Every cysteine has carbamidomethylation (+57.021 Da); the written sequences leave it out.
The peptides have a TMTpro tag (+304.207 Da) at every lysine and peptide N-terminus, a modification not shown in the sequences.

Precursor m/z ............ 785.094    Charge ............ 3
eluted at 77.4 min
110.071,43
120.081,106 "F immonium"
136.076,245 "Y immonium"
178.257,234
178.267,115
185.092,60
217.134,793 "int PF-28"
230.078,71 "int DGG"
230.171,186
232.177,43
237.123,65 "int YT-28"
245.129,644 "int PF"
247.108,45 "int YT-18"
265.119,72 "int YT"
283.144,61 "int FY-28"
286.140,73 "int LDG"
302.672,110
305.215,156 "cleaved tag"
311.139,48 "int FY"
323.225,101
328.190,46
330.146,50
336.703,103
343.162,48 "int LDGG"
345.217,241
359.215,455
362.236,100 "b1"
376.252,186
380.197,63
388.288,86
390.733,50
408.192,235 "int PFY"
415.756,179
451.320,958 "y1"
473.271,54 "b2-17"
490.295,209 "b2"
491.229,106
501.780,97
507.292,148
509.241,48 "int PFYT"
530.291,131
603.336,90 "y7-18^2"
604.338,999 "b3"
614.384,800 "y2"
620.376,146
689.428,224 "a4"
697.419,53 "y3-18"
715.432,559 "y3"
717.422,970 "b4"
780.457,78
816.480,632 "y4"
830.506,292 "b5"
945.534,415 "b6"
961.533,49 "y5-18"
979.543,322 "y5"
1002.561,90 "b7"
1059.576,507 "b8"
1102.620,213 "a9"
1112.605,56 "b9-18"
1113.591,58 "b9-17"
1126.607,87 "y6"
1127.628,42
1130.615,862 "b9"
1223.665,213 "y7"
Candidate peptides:
* GQNILDGGAPFYTTYK, probability 0.99
Modifications: only the fixed ones; Elemental formula: C96[13C]14H167N21[15N]4O31; Calculated mass: 2352.2611 Da; Explained intensity: 79%; Cleavages seen: 15 of 15; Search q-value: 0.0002; Taxon: Mus musculus; Observed mass: 2352.260 Da; Order not fixed by the main ion series: none

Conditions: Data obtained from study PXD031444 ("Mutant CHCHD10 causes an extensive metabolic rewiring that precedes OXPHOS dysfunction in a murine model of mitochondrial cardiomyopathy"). The sample originates from Mus musculus. The sample: material: heart. Proteolysis: trypsin. Recorded with HCD fragmentation (instrument: Orbitrap Fusion Lumos).